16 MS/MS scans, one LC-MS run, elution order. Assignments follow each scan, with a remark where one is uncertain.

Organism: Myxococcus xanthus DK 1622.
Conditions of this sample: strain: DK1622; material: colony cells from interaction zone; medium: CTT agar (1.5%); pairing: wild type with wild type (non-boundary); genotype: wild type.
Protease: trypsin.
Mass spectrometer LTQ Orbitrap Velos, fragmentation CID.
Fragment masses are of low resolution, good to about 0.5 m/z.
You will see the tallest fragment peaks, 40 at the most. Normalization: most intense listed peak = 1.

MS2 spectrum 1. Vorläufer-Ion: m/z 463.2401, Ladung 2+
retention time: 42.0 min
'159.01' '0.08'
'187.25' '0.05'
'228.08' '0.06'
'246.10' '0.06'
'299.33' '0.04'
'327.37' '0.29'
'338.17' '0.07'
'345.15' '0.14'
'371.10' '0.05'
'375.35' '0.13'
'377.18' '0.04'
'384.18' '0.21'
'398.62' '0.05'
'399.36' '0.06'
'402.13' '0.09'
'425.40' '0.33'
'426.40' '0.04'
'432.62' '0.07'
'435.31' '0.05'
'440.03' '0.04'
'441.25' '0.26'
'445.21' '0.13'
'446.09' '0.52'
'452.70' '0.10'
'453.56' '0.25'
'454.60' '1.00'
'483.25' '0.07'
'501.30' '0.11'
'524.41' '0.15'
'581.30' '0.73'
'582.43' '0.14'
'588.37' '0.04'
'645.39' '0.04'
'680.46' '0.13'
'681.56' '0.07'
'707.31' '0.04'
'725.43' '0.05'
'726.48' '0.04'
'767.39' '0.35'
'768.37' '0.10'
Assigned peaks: 159.01 (b2), 228.08 (b3-H2O), 246.10 (b3), 338.17 (y2), 345.15 (b4), 375.35 (y7-H2O(2+)), 384.18 (b5-H2O or y7(2+)), 402.13 (b5), 425.40 (y3), 426.40 (y3 13C), 454.60 (precursor-H2O(2+)), 483.25 (b6-H2O), 501.30 (b6), 524.41 (y4), 581.30 (y5), 582.43 (y5 13C), 588.37 (b7), 680.46 (y6), 681.56 (y6 13C), 767.39 (y7), 768.37 (y7 13C)
Likeliest peptide: SASVGVSYR
P(correct): 0.99
Runners-up: n/a
PTMs: none
Molecular formula: C39H64N12O14
Intensity explained: 65%
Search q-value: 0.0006
Termini: one end was not made by the enzyme

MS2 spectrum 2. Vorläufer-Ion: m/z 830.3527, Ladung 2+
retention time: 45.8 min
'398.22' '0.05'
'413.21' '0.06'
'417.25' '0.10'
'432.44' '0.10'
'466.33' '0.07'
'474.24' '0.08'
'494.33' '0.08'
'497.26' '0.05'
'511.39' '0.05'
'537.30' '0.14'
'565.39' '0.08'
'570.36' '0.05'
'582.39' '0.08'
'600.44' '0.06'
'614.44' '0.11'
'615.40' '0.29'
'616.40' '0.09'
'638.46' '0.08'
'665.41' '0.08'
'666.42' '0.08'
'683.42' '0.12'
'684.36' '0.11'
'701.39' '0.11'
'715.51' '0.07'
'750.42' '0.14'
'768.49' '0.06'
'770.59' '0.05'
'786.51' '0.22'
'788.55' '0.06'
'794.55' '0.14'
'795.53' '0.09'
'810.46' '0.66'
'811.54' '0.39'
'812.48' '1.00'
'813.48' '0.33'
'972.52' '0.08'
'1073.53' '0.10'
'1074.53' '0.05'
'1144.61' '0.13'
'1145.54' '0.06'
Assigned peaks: 497.26 (b5-H2O), 537.30 (y4), 666.42 (y5-H2O), 684.36 (y5), 812.48 (y6), 813.48 (y6 13C), 972.52 (y7), 1073.53 (y8), 1074.53 (y8 13C), 1144.61 (y9), 1145.54 (y9 13C)
Likeliest peptide: EGQAEATC(cam)QFC(cam)TTR with an M+1 precursor
P(correct): 0.90
Runners-up: n/a
PTMs: carbamidomethylation on C8 and carbamidomethylation on C11
Molecular formula: C65H103N21O26S2
Intensity explained: 37%
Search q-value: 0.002

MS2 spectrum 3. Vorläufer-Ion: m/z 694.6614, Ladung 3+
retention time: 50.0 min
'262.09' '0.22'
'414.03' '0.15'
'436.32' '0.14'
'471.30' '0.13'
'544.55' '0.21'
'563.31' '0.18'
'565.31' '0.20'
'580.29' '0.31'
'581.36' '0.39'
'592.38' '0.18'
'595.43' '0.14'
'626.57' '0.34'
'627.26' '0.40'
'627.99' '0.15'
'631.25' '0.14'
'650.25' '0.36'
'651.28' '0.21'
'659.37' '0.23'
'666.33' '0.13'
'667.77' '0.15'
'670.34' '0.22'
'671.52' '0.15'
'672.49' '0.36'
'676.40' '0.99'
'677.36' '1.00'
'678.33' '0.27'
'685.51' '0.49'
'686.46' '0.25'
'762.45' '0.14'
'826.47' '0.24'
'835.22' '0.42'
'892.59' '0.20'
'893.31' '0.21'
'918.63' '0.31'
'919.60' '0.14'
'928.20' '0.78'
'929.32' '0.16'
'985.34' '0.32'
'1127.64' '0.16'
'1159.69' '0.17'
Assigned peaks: 414.03 (b4 or y8(2+)), 471.30 (b5), 595.43 (y18(3+) or y5-H2O), 626.57 (y12(2+)), 670.34 (y6), 826.47 (y8), 835.22 (y17(2+) or b18(2+)), 892.59 (y18(2+)), 928.20 (y19(2+)), 985.34 (y20(2+))
Likeliest peptide: INADGSSGQPN(deam)DVGVGSIEHK
P(correct): 0.75
Runners-up: INADGSSGQ(deam)PNDVGVGSIEHK, 0.10
The peaks do not settle the modification site.

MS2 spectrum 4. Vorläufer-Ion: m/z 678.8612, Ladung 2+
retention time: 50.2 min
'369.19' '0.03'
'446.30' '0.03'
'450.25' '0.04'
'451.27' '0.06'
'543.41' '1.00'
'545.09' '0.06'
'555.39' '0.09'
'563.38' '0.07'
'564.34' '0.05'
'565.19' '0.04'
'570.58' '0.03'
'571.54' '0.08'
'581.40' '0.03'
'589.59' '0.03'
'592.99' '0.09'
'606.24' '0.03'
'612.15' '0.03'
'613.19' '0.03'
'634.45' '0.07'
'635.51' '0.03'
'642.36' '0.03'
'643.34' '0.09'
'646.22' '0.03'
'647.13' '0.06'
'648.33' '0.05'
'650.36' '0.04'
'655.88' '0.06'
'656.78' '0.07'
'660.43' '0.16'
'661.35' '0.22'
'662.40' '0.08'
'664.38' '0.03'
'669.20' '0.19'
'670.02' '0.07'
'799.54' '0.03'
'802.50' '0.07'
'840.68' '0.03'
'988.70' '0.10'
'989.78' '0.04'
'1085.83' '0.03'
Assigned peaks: 369.19 (b4), 446.30 (y9(2+)), 543.41 (y11(2+)), 555.39 (y5), 563.38 (b6), 592.99 (y12(2+)), 642.36 (b7-H2O), 643.34 (b7-NH3), 660.43 (b7), 802.50 (b9), 988.70 (y10), 989.78 (y10 13C), 1085.83 (y11)
Likeliest peptide: GDVPPPPAAPPDVK
P(correct): 0.99
Runners-up: n/a
PTMs: none
Molecular formula: C62H97N15O19
Intensity explained: 54%
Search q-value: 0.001
Termini: one end was not made by the enzyme

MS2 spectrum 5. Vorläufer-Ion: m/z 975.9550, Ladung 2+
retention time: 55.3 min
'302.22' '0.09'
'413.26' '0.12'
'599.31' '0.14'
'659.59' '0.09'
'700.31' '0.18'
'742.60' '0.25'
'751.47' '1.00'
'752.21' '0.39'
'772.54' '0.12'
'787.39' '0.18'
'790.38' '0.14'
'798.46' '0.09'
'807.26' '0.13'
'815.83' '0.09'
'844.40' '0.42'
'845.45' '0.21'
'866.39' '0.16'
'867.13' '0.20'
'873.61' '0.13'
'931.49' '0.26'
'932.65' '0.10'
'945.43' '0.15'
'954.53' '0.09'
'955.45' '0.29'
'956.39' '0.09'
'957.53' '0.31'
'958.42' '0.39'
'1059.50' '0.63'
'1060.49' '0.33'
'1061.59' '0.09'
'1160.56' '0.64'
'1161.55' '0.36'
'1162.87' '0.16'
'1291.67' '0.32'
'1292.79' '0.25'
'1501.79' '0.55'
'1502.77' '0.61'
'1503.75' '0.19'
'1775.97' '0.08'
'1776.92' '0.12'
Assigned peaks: 302.22 (b3-H2O), 413.26 (y3), 599.31 (y5), 700.31 (y6), 742.60 (y14-H2O(2+)), 751.47 (y14(2+)), 787.39 (y7), 790.38 (b7), 815.83 (y15(2+)), 844.40 (y8), 845.45 (y8 13C), 866.39 (y16(2+)), 954.53 (y9-H2O), 955.45 (y9-NH3), 956.39 (y9-NH3 13C), 1059.50 (y10), 1060.49 (y10 13C), 1160.56 (y11), 1161.55 (y11 13C), 1291.67 (y12), 1292.79 (y12 13C), 1501.79 (y14), 1502.77 (y14 13C), 1775.97 (b17)
Likeliest peptide: AFTEPLMTSQGSTGETHR with an M+1 precursor
P(correct): 0.99
Runners-up: n/a
PTMs: none
Molecular formula: C81H128N24O30S
Intensity explained: 71%
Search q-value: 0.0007

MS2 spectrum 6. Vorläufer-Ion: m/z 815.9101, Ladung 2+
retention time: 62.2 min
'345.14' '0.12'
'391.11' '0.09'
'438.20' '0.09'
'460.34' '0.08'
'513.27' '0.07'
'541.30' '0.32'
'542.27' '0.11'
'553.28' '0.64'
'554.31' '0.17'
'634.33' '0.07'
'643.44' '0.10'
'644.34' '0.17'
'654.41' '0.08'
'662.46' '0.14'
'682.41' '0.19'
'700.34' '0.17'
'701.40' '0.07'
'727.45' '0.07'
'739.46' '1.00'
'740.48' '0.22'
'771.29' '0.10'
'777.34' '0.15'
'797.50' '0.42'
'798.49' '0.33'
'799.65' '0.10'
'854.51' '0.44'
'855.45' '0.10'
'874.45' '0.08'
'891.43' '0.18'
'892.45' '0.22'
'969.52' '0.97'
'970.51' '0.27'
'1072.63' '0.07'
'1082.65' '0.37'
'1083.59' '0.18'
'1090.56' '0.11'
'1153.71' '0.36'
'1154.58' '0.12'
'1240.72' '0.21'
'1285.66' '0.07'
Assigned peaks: 345.14 (y3), 391.11 (b4), 460.34 (b5-H2O), 541.30 (y5), 542.27 (y5 13C), 634.33 (a7), 644.34 (b7-H2O), 662.46 (b7), 739.46 (y7), 740.48 (y7 13C), 777.34 (b8), 854.51 (y8), 855.45 (y8 13C), 874.45 (b9-H2O), 892.45 (b9), 969.52 (y9), 970.51 (y9 13C), 1072.63 (b11-H2O), 1082.65 (y10), 1083.59 (y10 13C), 1090.56 (b11), 1153.71 (y11), 1154.58 (y11 13C), 1240.72 (y12)
Likeliest peptide: FGAN(deam)SAIDDPTPVVAR
P(correct): 0.90
Runners-up: n/a
PTMs: deamidation on N4
Molecular formula: C71H111N19O25
Intensity explained: 68%
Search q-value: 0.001

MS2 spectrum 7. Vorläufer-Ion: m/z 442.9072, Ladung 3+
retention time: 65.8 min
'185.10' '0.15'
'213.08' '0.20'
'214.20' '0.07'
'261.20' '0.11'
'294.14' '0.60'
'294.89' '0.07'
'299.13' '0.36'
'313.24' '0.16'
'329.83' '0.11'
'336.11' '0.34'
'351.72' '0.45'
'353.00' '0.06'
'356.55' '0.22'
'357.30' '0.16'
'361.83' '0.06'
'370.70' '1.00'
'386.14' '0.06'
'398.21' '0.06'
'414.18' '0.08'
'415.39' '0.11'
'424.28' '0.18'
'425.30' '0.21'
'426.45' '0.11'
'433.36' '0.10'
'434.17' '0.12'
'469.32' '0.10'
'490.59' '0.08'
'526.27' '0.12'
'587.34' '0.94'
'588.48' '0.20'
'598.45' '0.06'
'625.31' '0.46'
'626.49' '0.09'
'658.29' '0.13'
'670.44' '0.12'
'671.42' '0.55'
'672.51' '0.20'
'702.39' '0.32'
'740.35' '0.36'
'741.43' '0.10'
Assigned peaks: 294.14 (y5(2+)), 313.24 (b6(2+)), 351.72 (y6(2+)), 361.83 (b7-H2O(2+)), 370.70 (b7(2+)), 398.21 (b3), 469.32 (b4), 526.27 (b5), 587.34 (y5), 588.48 (y5 13C), 625.31 (b6), 626.49 (b6 13C), 702.39 (y6), 740.35 (b7), 741.43 (b7 13C)
Likeliest peptide: FHLAGVDPELTK
P(correct): 0.99
Runners-up: n/a
PTMs: none
Molecular formula: C61H95N15O18
Intensity explained: 56%
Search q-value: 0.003
Termini: one end was not made by the enzyme

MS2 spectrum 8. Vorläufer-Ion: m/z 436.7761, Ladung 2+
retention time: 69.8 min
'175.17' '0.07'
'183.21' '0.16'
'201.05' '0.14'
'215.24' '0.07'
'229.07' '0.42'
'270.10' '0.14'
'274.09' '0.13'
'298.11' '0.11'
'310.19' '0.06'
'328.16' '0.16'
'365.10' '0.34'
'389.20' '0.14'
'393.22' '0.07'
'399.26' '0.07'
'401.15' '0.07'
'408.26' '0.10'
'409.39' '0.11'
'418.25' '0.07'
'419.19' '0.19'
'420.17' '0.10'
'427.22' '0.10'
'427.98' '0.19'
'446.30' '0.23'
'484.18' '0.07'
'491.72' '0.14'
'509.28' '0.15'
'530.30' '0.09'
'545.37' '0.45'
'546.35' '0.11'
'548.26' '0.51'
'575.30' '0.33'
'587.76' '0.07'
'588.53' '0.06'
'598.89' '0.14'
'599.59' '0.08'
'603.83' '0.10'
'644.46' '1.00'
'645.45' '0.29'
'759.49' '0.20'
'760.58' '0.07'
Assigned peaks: 201.05 (a2), 229.07 (b2), 310.19 (b3-H2O), 328.16 (b3), 399.26 (a4), 427.22 (b4), 427.98 (precursor-H2O(2+)), 446.30 (y4), 545.37 (y5), 546.35 (y5 13C), 644.46 (y6), 645.45 (y6 13C), 759.49 (y7), 760.58 (y7 13C)
Likeliest peptide: LDVVSLVK
P(correct): 0.98
Runners-up: n/a
PTMs: none
Molecular formula: C40H73N9O12
Intensity explained: 49%
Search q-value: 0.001

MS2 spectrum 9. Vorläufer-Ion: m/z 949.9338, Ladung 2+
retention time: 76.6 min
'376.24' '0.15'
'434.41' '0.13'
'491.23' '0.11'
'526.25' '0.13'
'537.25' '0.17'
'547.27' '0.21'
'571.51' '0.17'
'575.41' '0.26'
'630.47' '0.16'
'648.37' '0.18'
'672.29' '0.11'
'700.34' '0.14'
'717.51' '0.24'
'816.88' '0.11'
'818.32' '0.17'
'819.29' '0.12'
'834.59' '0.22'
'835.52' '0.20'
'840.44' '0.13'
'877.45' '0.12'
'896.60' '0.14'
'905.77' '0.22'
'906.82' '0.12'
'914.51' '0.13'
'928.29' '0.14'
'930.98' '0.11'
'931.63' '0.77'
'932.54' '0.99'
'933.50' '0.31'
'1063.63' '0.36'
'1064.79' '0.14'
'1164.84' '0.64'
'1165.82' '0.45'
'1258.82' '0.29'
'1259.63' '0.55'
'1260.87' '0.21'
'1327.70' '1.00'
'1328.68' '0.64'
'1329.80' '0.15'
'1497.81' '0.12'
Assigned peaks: 434.41 (y4), 547.27 (y5), 571.51 (b6), 630.47 (y6-H2O), 648.37 (y6), 717.51 (b7-NH3), 818.32 (b8-NH3), 834.59 (y7), 931.63 (b9-H2O or y8-H2O), 932.54 (b9-NH3 or y8-NH3), 1063.63 (y9), 1064.79 (y9 13C), 1164.84 (y10), 1165.82 (y10 13C), 1327.70 (y11), 1328.68 (y11 13C), 1497.81 (y13)
Likeliest peptide: DGNNGLYTNDWTLADTK with an M+1 precursor
P(correct): 0.90
Runners-up: DGNN(deam)GLYTNDWTLADTK, 0.05
Either deamidation, or the instrument picked a heavier isotope.
PTMs: none
Molecular formula: C81H120N22O31
Intensity explained: 61%
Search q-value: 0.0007

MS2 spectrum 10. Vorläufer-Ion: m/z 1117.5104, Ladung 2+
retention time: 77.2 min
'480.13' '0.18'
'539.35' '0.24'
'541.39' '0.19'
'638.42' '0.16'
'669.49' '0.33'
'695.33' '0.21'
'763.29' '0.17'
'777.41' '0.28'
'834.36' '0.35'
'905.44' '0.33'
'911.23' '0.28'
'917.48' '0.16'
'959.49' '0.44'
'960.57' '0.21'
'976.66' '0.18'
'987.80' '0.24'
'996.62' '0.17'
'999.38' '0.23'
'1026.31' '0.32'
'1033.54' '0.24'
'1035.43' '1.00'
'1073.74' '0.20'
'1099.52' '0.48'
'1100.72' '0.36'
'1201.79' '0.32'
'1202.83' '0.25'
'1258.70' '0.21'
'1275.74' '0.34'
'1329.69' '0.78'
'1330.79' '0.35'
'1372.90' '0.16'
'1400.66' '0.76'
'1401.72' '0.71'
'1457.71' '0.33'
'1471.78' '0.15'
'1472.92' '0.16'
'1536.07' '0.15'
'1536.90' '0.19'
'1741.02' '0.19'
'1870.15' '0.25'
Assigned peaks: 763.29 (b7), 777.41 (y6), 834.36 (y7), 905.44 (y8), 911.23 (y17(2+)), 959.49 (b9), 960.57 (b9 13C), 976.66 (y9), 996.62 (y19(2+)), 1033.54 (y10), 1073.74 (b10), 1201.79 (b11), 1202.83 (b11 13C), 1258.70 (b12), 1275.74 (y12), 1329.69 (b13), 1330.79 (b13 13C), 1400.66 (b14), 1401.72 (b14 13C), 1457.71 (b15), 1471.78 (y14), 1472.92 (y14 13C), 1536.90 (b16-H2O), 1741.02 (b17)
Likeliest peptide: IEGNPDHPVNQGAAGPWEQAF
P(correct): 0.99
Runners-up: n/a
PTMs: none
Molecular formula: C99H140N28O32
Intensity explained: 62%
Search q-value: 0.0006
Termini: one end was not made by the enzyme

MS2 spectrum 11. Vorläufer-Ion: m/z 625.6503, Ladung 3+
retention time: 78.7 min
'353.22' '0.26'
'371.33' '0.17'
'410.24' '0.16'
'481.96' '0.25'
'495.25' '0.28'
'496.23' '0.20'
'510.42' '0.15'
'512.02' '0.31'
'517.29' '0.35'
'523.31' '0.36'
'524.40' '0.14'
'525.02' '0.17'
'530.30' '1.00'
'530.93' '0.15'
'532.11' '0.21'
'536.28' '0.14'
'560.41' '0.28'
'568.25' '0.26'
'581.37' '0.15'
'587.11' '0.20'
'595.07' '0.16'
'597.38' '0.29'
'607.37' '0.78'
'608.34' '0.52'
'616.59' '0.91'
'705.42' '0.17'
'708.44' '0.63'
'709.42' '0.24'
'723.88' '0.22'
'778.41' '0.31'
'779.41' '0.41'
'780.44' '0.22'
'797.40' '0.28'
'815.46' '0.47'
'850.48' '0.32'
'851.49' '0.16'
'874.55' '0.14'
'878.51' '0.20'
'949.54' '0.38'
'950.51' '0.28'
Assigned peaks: 353.22 (y7(2+)), 481.96 (y10(2+)), 530.30 (y11(2+)), 587.11 (y12(2+)), 705.42 (y7), 797.40 (b8-H2O), 815.46 (b8), 850.48 (b18(2+))
Likeliest peptide: TDVDLGTIPEAGPFGGATR with an M+1 precursor
P(correct): 0.80
Runners-up: n/a

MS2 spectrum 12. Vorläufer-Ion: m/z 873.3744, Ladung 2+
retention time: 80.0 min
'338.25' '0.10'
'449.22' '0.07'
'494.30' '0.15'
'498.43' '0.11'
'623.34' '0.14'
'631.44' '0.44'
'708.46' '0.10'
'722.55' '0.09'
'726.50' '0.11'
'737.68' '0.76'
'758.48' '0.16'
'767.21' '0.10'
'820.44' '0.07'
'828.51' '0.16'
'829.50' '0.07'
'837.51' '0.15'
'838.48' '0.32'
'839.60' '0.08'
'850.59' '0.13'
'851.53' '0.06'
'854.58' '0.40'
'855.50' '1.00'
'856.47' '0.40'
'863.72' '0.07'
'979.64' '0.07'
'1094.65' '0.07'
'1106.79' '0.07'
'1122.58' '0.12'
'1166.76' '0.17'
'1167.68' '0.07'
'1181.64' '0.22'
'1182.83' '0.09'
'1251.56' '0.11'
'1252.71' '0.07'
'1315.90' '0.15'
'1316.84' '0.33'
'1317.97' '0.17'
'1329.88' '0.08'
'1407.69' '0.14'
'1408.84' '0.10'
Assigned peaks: 338.25 (y2), 494.30 (y4), 623.34 (y5 or a5), 722.55 (y6), 850.59 (y7), 851.53 (y7 13C), 979.64 (y8), 1094.65 (y9), 1122.58 (b9), 1181.64 (y10), 1182.83 (y10 13C), 1251.56 (b10), 1252.71 (b10 13C), 1407.69 (b12), 1408.84 (b12 13C)
Likeliest peptide: DFDWSDEQVEGVYR with an M+1 precursor
P(correct): 0.90
Runners-up: n/a
PTMs: none
Molecular formula: C77H105N19O28
Intensity explained: 23%
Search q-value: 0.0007

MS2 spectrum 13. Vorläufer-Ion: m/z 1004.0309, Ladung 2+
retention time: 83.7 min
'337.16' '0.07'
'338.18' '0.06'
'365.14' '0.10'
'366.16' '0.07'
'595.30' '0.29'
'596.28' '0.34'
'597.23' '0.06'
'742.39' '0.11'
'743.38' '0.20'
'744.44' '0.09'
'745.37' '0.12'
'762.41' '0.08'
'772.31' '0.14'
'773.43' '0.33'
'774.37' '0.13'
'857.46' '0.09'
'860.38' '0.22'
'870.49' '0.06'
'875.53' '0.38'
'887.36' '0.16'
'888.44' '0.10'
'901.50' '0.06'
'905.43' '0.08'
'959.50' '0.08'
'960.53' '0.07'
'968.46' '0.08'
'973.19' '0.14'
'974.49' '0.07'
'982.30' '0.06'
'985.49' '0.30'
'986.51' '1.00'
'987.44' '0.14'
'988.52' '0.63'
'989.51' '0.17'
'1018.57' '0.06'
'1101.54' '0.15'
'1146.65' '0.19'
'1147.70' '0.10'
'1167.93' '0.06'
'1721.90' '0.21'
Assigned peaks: 742.39 (b7), 887.36 (b8-H2O), 888.44 (b8-H2O 13C), 905.43 (b8), 988.52 (y10), 989.51 (y10 13C), 1018.57 (b9), 1101.54 (y11)
Likeliest peptide: GDELILTYIPGQGTQVSSK with an M+1 precursor
P(correct): 0.60
Runners-up: n/a

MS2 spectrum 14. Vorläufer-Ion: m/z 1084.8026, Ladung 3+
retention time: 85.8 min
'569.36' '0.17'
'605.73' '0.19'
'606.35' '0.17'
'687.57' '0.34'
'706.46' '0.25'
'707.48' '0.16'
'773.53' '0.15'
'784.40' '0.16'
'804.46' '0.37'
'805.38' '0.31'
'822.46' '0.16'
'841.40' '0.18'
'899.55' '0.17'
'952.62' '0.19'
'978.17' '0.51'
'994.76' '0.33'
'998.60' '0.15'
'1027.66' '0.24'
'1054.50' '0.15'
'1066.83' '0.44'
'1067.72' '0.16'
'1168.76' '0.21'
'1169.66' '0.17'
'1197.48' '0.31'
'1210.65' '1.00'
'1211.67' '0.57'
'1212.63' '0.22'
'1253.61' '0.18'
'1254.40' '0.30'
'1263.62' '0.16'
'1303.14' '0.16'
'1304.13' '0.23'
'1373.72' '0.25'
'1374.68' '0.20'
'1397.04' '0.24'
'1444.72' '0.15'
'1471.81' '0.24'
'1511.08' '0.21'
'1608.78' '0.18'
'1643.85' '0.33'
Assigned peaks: 687.57 (y12(2+)), 784.40 (y7), 804.46 (y14(2+)), 822.46 (b16(2+)), 841.40 (b9-NH3), 899.55 (y8), 994.76 (y18(2+)), 998.60 (y9), 1197.48 (y21(2+)), 1210.65 (y11), 1211.67 (y11 13C), 1253.61 (y22(2+)), 1263.62 (b12), 1303.14 (y23(2+)), 1373.72 (y12), 1374.68 (y12 13C), 1444.72 (y13), 1643.85 (b16)
Likeliest peptide: AC(cam)GGNGEVLC(cam)NMPLAVYAYPDVDQDGHGDR with an M+2 precursor
P(correct): 0.60
Runners-up: AC(cam)GGN(deam)GEVLC(cam)NMPLAVYAYPDVDQDGHGDR with an M+1 precursor, 0.25
Either deamidation, or the instrument picked a heavier isotope.

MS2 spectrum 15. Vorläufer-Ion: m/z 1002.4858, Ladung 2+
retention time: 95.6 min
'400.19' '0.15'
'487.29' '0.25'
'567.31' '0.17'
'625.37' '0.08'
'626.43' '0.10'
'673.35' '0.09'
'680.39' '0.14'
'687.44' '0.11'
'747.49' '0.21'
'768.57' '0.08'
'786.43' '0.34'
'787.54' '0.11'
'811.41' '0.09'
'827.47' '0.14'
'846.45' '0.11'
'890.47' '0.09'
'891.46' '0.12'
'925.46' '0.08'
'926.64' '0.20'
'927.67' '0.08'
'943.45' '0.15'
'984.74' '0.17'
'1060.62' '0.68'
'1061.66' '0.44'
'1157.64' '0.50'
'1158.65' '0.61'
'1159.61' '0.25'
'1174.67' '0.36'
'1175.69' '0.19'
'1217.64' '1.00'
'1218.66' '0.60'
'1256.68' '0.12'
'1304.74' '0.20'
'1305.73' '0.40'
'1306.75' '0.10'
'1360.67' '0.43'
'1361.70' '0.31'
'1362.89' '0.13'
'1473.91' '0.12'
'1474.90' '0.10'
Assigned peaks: 400.19 (y3), 487.29 (y4), 625.37 (b6-H2O), 626.43 (b6-NH3), 747.49 (y6), 811.41 (b7-H2O), 925.46 (b8-H2O), 943.45 (b8), 1060.62 (y9), 1061.66 (y9 13C), 1157.64 (y10-NH3), 1174.67 (y10), 1175.69 (y10 13C), 1256.68 (b11), 1360.67 (y11), 1361.70 (y11 13C), 1473.91 (y12), 1474.90 (y12 13C)
Likeliest peptide: WGTGQIWNPTDFLSPQR with an M+1 precursor
P(correct): 0.90
Runners-up: n/a
PTMs: none
Molecular formula: C92H131N25O26
Intensity explained: 45%
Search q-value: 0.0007

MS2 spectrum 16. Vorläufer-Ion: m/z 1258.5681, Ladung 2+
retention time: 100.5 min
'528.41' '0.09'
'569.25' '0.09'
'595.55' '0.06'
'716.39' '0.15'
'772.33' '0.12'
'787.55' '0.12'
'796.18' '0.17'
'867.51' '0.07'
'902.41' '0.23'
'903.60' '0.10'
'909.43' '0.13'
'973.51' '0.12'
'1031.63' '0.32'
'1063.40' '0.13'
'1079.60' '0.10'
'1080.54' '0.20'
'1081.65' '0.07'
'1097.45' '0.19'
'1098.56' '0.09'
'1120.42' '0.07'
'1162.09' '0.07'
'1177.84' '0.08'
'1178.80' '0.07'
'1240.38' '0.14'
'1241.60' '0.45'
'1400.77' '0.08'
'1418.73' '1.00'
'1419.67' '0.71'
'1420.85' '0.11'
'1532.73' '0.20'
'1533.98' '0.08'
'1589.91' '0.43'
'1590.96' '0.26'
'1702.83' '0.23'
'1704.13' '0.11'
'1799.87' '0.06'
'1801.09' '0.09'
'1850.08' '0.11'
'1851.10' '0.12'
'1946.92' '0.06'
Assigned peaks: 569.25 (y5), 716.39 (y6), 796.18 (b7-NH3), 902.41 (y8), 903.60 (y8 13C), 909.43 (b8-NH3), 973.51 (y9), 1080.54 (b10-NH3), 1081.65 (b10-NH3 13C), 1097.45 (b10), 1098.56 (b10 13C), 1120.42 (y10), 1400.77 (y14-H2O), 1418.73 (y14), 1419.67 (y14 13C), 1532.73 (y15), 1589.91 (y16), 1590.96 (y16 13C), 1702.83 (y17), 1799.87 (b18), 1850.08 (y18), 1851.10 (y18 13C), 1946.92 (b19)
Likeliest peptide: DDGNTYFLGNPGSGFAGEFPTPVR with an M+1 precursor
P(correct): 0.45
Runners-up: DDGN(deam)TYFLGNPGSGFAGEFPTPVR, 0.40